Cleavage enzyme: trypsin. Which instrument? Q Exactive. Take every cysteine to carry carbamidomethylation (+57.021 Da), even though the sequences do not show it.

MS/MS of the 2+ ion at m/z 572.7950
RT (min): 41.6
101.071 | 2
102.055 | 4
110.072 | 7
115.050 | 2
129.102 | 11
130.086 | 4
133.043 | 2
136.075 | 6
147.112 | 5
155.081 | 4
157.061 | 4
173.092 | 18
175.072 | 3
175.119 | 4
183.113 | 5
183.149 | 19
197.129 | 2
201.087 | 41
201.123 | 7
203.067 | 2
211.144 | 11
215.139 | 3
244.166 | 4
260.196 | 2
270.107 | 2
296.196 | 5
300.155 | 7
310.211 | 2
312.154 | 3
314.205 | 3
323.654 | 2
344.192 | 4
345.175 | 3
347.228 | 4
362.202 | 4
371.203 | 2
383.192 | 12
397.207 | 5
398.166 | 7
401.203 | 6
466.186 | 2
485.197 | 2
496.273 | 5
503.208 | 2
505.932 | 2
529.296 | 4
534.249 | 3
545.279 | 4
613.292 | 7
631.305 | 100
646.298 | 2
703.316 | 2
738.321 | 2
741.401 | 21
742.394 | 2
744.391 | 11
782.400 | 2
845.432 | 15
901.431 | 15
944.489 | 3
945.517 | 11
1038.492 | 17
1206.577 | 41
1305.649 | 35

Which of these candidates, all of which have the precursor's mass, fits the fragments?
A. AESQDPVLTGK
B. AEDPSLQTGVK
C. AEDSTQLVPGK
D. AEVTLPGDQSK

D - AEVTLPGDQSK. Looking at matched b and y ions, we get 3 for A, 4 for B, 3 for C and 10 for D.

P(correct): 99%
Identified fragments: {"imm. Q": 101.071, "imm. E": 102.055, "y1-H2O": 129.102, "y1-NH3": 130.086, "y1": 147.112, "internal PG": 155.081, "a2": 173.092, "internal VT-H2O": 183.113, "internal LP-CO": 183.149, "internal TL-H2O": 197.129, "b2": 201.087, "internal VT": 201.123, "internal LP": 211.144, "internal TL": 215.139, "internal PGD": 270.107, "internal VTL-H2O": 296.196, "b3": 300.155, "internal VTL": 314.205, "y3-H2O": 344.192, "y3-NH3": 345.175, "y3": 362.202, "b4-H2O": 383.192, "internal PGDQ": 398.166, "b4": 401.203, "internal PGDQS": 485.197, "b5-H2O": 496.273, "y5": 534.249, "y6-H2O": 613.292, "y6": 631.305, "y7": 744.391, "y8": 845.432, "y9": 944.489}